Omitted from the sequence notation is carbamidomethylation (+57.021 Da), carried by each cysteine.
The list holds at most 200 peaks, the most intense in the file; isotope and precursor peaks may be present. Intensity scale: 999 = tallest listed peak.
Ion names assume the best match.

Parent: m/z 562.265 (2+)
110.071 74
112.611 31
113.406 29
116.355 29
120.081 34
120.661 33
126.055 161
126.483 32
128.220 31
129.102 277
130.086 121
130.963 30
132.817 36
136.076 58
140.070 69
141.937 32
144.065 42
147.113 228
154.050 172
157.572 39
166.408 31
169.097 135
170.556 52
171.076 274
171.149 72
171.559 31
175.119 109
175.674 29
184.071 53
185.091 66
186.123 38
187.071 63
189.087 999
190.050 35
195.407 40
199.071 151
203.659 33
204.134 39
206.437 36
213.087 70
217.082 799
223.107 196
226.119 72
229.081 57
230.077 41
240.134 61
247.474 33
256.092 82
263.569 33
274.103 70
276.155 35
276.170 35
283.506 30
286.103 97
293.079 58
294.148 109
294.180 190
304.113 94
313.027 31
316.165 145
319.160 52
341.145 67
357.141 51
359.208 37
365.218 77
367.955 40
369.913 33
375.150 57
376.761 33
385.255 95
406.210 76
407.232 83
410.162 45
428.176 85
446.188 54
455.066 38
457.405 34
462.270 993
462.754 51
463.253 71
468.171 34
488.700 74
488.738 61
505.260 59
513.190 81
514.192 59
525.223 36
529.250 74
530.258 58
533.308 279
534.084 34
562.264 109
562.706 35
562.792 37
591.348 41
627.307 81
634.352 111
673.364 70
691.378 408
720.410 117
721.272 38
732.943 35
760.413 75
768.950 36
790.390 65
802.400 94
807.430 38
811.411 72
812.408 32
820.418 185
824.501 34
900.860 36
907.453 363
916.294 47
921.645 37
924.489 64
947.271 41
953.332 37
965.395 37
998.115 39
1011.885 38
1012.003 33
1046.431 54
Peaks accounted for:
y_1 +K	147.113
y_2 +F	294.180
y_3 +A	365.218
y_4 +P	462.270
y_5 +A	533.308
y_6 +T	634.352
y_7 +G	691.378
y_8 +Q[+0.9840]	820.418
y_9 +S	907.453
b_2 +SE	217.082
b_3 +S	304.113
y_1-18	129.102
y_1-17	130.086
y_2-18	276.170
y_7-18	673.364
y_8-18	802.400
b_2-18	199.071
b_3-18	286.103
a_2	189.087
precursor^2+	562.264
AP internal	169.097
Q[+0.9840]G internal	187.071
APA internal	240.134
SQ[+0.9840]G-18 internal	256.092
SQ[+0.9840]G internal	274.103
PAF internal	316.165
SQ[+0.9840]GT internal	375.150
imm F	120.081
Proposed peptide: SESQ[+0.9840]GTAPAFK
Conf.: confident, 99%
Mods: deamidation on Q4 | Formula: C48H74N12O19 | Calculated mass: 1122.5193 Da | Intensity explained: 54% | Bonds covered: 9 of 10 | Source protein: Myosin light chain kinase, smooth muscle (MYLK, Q15746) | Organism: Homo sapiens | Observed mass: 1122.515 Da | Order not shown by the fragments: S1-E2

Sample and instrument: Taxonomy: Homo sapiens. Cleavage enzyme: trypsin. The fragments were produced by HCD.